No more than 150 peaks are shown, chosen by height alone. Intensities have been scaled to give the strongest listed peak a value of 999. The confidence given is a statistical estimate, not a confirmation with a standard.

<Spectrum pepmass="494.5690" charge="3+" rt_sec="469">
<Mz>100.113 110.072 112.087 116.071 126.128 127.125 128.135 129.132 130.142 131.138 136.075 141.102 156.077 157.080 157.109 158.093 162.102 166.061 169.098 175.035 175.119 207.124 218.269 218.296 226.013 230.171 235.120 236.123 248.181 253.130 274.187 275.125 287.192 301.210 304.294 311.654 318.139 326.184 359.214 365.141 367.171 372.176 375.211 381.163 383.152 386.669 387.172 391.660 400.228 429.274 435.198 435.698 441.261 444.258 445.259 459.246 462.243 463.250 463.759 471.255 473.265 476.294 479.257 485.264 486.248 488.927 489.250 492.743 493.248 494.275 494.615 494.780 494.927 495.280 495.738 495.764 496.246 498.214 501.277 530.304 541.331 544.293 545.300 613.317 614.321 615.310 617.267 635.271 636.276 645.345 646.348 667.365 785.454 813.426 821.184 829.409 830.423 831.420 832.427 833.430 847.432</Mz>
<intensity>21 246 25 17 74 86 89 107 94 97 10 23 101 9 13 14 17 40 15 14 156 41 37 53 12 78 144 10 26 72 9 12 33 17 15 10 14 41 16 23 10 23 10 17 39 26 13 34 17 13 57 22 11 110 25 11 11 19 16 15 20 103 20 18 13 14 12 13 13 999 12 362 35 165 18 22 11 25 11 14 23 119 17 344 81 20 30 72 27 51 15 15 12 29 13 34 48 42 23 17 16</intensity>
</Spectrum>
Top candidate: (+229.16)-GPGGDPHHMNPH
P(correct): 99%
Runners-up: n/a
Modified residues: a TMT 6/10/11-plex tag on the N-terminus
Theoretical neutral mass: 1480.6833 Da
Error: +1.3 ppm
From protein: Transcription factor 20 (Tcf20, A0A8I5YBI4)
Protein's organism: Rattus norvegicus
Cleavage: one end was not made by the enzyme
Fragment assignments:
| m/z | ion |
|---|---|
| 110.07 | Imm-H |
| 126.13 | tag reporter |
| 127.13 | tag reporter |
| 128.14 | tag reporter |
| 129.13 | tag reporter |
| 130.14 | tag reporter |
| 131.14 | tag reporter |
| 156.08 | y1 |
| 157.08 | y1 M+1 |
| 230.17 | tag ion |
| 235.12 | y2-H2O |
| 236.12 | y2-H2O M+1 |
| 253.13 | y2 |
| 287.19 | b1 |
| 318.14 | y5^2 |
| 367.17 | y3 |
| 372.18 | internal-PHH |
| 383.15 | internal-HMN |
| 386.67 | y6^2 |
| 387.17 | y6^2 M+1 |
| 435.20 | y7^2 |
| 435.70 | y7^2 M+1 |
| 441.26 | b3 |
| 492.74 | b8^2 |
| 493.25 | b8^2 M+1 |
| 498.21 | y4 |
| 613.32 | b5 |
| 614.32 | b5 M+1 |
| 635.27 | y5 |
| 636.28 | y5 M+1 |
| 829.41 | b7-H2O |
| 847.43 | b7 |

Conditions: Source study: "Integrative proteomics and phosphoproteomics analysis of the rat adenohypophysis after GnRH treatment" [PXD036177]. The sample derives from Rattus norvegicus. Peptides were generated by digestion with trypsin. How were the spectra acquired? On Q Exactive HF, using HCD.